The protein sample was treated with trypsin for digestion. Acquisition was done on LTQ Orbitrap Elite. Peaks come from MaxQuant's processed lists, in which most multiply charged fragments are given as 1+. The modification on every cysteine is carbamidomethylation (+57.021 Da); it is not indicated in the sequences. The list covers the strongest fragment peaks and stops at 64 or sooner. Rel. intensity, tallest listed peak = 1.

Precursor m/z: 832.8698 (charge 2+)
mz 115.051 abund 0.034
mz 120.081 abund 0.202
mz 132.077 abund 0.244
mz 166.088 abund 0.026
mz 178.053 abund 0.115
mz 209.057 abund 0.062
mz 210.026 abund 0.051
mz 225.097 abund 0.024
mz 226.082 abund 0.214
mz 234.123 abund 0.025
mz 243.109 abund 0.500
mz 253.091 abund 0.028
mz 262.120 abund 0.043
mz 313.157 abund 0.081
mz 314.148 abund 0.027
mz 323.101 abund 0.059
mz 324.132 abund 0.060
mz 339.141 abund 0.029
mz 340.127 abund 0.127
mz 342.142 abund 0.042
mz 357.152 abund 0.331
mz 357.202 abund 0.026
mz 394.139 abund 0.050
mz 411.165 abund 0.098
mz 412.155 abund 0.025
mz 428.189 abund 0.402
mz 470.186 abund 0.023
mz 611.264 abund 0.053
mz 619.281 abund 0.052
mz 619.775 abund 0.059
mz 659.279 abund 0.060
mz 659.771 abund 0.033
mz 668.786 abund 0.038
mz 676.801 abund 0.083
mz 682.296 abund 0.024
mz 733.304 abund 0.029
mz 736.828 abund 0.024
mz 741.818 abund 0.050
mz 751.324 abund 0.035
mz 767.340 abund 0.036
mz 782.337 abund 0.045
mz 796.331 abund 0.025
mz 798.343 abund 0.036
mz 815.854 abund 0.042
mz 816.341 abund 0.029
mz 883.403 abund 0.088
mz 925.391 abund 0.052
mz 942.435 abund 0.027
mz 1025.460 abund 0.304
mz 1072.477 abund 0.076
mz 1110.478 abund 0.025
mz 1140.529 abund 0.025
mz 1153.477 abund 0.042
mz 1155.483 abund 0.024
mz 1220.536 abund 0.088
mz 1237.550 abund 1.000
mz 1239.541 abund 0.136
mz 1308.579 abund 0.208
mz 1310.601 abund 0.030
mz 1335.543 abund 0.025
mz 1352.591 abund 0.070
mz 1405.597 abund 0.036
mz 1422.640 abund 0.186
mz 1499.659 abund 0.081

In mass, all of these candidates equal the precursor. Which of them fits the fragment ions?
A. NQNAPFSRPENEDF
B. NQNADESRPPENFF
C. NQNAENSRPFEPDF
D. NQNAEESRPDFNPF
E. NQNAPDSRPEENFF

NQNAPDSRPEENFF, labeled E. The number of matched b and y ions is 9 for A, 13 for B, 10 for C, 9 for D and 16 for E.

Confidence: firm
Peaks accounted for:
ion	m/z
F immonium	120.081
y1	166.088
b2-H2O	225.097
b2-NH3	226.082
internal-NF-CO	234.123
b2	243.109
internal-NF	262.120
y2	313.157
internal-QNA	314.148
b3-H2O	339.141
b3-NH3	340.127
b3	357.152
b4-NH3	411.165
b4	428.189
internal-PEEN	470.186
b11-NH3++	611.264
y10++	619.281
b11++	619.775
b12++	676.801
b13-NH3++	741.818
y13-NH3++	767.340
y6	782.337
b8	883.403
y8	1025.460
b11-H2O	1220.536
y10	1237.550
y11	1308.579
b12-NH3	1335.543
b12	1352.591
y12-NH3	1405.597
y12	1422.640
b13	1499.659